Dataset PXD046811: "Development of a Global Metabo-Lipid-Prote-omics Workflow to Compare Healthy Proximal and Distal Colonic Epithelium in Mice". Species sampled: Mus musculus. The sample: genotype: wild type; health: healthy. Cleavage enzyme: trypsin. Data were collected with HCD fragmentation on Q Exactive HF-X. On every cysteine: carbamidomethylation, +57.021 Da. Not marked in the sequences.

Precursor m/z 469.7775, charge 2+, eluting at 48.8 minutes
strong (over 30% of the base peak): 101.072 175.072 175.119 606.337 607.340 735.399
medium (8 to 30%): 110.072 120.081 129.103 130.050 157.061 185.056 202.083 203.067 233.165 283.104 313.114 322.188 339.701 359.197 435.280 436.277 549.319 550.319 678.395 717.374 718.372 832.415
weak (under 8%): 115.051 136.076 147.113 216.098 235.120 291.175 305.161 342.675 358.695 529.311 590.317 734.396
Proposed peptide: LFPHVTPK
Match confidence: fairly high
PTMs: none; Intensity explained: 16%; Cleavages seen: 3 of 7; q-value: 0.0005; Protein's organism: Mus musculus; Observed mass: 937.540 Da; Order taken from the database: L1-F2, H4-P7
Peak assignments:
m/z 147.113: y1
m/z 291.175: y5 2+
m/z 678.395: y6
m/z 339.701: y6 2+
m/z 129.103: y1-H2O
m/z 233.165: a2
m/z 110.072: imm. H
m/z 120.081: imm. F